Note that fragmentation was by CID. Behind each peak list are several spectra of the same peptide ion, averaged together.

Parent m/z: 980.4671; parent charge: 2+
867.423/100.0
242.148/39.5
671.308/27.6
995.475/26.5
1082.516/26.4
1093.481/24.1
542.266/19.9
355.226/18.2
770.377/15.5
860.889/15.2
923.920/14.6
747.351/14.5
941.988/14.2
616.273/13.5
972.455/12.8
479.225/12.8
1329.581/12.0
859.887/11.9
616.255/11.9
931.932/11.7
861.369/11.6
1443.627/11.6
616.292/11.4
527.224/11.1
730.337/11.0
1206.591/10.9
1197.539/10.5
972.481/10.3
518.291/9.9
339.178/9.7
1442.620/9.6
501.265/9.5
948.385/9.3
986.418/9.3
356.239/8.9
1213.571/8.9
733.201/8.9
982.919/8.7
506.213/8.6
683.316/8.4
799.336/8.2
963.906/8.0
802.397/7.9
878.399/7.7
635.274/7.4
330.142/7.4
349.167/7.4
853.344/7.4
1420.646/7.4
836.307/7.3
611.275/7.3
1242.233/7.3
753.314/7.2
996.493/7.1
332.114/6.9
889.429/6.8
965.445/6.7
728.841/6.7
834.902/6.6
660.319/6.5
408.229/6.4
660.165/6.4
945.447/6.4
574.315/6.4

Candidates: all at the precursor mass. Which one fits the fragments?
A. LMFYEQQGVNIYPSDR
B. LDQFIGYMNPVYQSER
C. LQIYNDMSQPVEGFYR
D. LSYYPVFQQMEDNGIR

(C)
Matched fragment ions of the b and y series: 1 for A, 4 for B, 17 for C and 2 for D.

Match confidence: confident
Annotated peaks: 242.148 = b(2); 355.226 = b(3); 501.265 = b(4)-NH3; 506.213 = internal IYND; 518.291 = b(4); 542.266 = y(4); 671.308 = y(5); 730.337 = b(6)-NH3; 747.351 = b(6); 770.377 = y(6); 859.887 = y(14)²⁺; 861.369 = b(7)-NH3; 867.423 = y(7); 878.399 = b(7); 923.920 = y(15)²⁺; 948.385 = b(8)-NH3; 965.445 = b(8); 995.475 = y(8); 996.493 = y(8) 13C; 1082.516 = y(9); 1093.481 = b(9); 1213.571 = y(10); 1442.620 = y(12); 1443.627 = y(12) 13C